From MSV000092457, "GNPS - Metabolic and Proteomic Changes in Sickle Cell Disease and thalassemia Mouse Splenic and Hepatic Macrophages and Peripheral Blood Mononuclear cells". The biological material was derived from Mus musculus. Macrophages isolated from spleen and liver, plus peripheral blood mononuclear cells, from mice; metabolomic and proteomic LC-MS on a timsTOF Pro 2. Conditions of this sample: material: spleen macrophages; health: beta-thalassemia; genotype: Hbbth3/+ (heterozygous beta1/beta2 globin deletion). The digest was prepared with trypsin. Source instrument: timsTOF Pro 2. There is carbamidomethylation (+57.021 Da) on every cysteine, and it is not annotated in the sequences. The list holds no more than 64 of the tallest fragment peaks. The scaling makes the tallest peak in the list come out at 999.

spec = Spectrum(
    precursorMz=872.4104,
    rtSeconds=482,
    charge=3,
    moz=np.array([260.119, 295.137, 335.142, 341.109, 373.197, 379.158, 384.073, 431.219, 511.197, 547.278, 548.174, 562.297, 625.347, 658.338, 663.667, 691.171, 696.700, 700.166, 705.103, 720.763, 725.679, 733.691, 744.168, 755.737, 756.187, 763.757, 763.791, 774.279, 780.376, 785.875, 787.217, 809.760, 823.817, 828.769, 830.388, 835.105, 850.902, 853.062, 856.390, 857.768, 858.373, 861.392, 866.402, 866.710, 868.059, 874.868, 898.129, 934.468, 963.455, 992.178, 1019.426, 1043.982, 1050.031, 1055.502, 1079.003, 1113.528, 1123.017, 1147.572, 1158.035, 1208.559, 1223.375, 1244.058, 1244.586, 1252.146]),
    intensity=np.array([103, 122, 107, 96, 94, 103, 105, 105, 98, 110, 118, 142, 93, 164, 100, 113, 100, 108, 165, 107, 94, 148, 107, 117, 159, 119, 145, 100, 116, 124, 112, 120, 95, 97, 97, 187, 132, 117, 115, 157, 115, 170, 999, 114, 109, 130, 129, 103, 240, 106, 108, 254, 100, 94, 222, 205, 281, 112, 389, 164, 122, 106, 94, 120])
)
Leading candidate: QATASACQVQTGSDHKDTASHSSLK
Conf.: high
Modifications: only the fixed ones
Theoretical neutral mass: 2614.2042 Da
Intensity explained: 20%
From protein: ARF GTPase-activating protein GIT2 (Git2, Q9JLQ2)
Neutral mass: 2614.209 Da
Peak annotations:
* 785.875 = y15²⁺
* 866.402 = parent-H2O³⁺
* 1079.003 = y20²⁺
* 1158.035 = y22²⁺
* 1208.559 = y23²⁺